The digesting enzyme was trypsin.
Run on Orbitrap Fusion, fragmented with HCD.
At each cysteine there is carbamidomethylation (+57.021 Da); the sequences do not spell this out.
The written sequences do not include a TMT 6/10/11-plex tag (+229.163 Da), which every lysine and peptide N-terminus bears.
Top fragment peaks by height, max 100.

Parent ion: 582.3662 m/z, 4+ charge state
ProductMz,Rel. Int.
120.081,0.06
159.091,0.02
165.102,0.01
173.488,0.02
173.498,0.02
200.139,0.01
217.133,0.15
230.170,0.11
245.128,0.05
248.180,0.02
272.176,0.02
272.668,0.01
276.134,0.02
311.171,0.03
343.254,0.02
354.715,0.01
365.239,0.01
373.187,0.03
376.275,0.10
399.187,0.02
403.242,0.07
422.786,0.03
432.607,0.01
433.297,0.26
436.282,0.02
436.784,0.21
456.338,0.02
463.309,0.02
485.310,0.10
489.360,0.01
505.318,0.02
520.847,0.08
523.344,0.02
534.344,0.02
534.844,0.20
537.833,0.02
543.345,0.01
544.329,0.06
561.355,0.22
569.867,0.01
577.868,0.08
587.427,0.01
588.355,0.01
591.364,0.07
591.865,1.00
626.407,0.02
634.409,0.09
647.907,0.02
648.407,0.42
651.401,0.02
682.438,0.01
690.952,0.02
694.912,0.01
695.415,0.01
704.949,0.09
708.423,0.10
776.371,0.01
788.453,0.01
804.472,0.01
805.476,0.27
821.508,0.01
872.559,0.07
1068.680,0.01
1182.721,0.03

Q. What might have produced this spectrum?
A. {"KVGEPVNLLIPFQGK": "99%"}

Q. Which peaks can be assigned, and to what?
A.
y1 376.275
y2 433.297
y3 561.355
y4 708.423
y4^2 354.715
y5 805.476
y5^2 403.242
b1 587.427
b4 872.559
b4^2 436.784
b5^2 485.310
b6 1068.680
b6^2 534.844
b7 1182.721
b7^2 591.865
b8^2 648.407
b9^2 704.949
y3-H2O 543.345
y3-NH3 544.329
y3-NH3^2 272.668
y5-NH3 788.453
prec-H2O^4 577.868
int(PF-CO) 217.133
int(PF) 245.128
int(FQ) 276.134
int(PVN) 311.171
int(PFQ) 373.187
F immonium 120.081
cleaved tag 230.170

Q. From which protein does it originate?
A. Myosin-binding protein C, cardiac-type (A0A8D1JYK6), residues 1171 to 1185 (not unique: other genes encoding it, 26).

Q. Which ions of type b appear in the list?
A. b1, b4, b5, b6, b7, b8 and b9.